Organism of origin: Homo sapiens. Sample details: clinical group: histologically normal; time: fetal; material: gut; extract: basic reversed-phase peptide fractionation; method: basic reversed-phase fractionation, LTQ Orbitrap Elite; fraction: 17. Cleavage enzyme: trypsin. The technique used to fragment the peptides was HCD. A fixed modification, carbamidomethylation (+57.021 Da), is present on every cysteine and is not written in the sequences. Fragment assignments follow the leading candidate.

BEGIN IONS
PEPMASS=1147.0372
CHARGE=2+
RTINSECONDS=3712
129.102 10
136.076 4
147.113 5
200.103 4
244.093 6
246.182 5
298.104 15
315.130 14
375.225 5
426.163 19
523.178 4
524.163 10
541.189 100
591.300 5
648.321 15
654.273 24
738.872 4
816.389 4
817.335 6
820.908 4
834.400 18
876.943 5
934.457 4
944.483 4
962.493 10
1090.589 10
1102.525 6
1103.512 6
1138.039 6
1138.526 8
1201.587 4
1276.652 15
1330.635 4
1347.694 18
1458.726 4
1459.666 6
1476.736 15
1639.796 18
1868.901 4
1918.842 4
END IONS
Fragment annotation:
129.102 → y(1)-H2O
136.076 → imm(Y)
147.113 → y(1)
200.103 → AQ internal
244.093 → QD internal
246.182 → y(2)
298.104 → b(3)
315.130 → DAQ internal
375.225 → y(3)
426.163 → b(4)
523.178 → b(5)-H2O
524.163 → b(5)-NH3
541.189 → b(5)
591.300 → y(5)
648.321 → y(6)
654.273 → b(6)
738.872 → y(13)^2
816.389 → y(7)-H2O
817.335 → b(7)
834.400 → y(7)
876.943 → y(15)^2
934.457 → y(16)^2
944.483 → y(8)-H2O
962.493 → y(8)
1090.589 → y(9)
1138.039 → parent-H2O^2
1138.526 → parent-NH3^2
1276.652 → y(11)
1347.694 → y(12)
1458.726 → y(13)-H2O
1459.666 → b(13)
1476.736 → y(13)
1639.796 → y(14)
1918.842 → b(17)
Putative IDs:
  (pyro)-QDAQDLYEAGEKKWGTDEVK - near certain, 99%
Bond coverage: 15 of 19
Protein: Annexin A4 (ANXA4, P09525)
Measured neutral mass: 2292.060 Da